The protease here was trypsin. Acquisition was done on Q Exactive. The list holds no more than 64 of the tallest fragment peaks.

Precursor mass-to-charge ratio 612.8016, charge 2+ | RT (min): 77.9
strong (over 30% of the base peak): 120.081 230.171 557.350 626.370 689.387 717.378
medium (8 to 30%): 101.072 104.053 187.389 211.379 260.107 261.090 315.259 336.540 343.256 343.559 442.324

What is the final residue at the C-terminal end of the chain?
Methionine (M)

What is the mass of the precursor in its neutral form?
1223.589 Da. Working: subtract the proton mass 1.00728 from the m/z, then multiply by 2.

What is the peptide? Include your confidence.
* [TMT6plex]-IVDC[Carbamidomethyl]VMQM (very strong, 98%)

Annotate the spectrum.
101.072 [Q immonium], 104.053 [M immonium], 230.171 [cleaved tag], 260.107 [y2-H2O], 261.090 [y2-NH3], 315.259 [a1], 343.256 [b1], 442.324 [b2], 557.350 [b3], 689.387 [a4], 717.378 [b4]

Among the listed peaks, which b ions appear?
b1, b2, b3 and b4.

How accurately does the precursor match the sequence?
Theoretical m/z 612.8030; mass error -2.4 ppm.

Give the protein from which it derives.
Uncharacterized protein ces2b (ces2b, A0A8M9PZ17), residues 810 to 817.

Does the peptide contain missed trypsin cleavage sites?
No missed sites.